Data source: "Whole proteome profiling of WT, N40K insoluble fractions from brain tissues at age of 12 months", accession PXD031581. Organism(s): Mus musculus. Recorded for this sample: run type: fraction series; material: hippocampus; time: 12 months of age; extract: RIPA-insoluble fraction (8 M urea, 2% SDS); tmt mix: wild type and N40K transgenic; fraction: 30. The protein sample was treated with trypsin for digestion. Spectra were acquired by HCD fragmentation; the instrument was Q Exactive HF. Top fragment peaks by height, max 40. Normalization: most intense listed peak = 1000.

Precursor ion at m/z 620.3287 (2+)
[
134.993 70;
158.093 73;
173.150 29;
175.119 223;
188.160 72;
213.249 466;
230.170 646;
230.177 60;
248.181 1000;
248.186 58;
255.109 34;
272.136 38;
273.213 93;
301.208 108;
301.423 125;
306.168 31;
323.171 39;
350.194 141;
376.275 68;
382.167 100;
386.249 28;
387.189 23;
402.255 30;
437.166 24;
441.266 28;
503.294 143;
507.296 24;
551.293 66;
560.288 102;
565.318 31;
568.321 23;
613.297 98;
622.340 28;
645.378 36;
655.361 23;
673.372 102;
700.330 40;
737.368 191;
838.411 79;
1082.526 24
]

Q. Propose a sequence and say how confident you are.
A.
#1 (tmt)-ATYGDTINR - 0.99

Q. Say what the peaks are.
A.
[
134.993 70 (none);
158.093 73 (y(1)-NH3);
173.150 29 (none);
175.119 223 (y(1));
188.160 72 (none);
213.249 466 (none);
230.170 646 (tag ion);
230.177 60 (none);
248.181 1000 (none);
248.186 58 (none);
255.109 34 (none);
272.136 38 (y(2)-NH3);
273.213 93 (a(1));
301.208 108 (b(1));
301.423 125 (none);
306.168 31 (none);
323.171 39 (none);
350.194 141 (none);
376.275 68 (none);
382.167 100 (none);
386.249 28 (none);
387.189 23 (internal GDTI);
402.255 30 (b(2));
437.166 24 (internal TYGD);
441.266 28 (none);
503.294 143 (y(4));
507.296 24 (none);
551.293 66 (none);
560.288 102 (none);
565.318 31 (b(3));
568.321 23 (none);
613.297 98 (none);
622.340 28 (b(4));
645.378 36 (none);
655.361 23 (none);
673.372 102 (none);
700.330 40 (none);
737.368 191 (b(5));
838.411 79 (b(6));
1082.526 24 (none)
]

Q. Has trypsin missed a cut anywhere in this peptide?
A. No.

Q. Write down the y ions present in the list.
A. y1 and y4.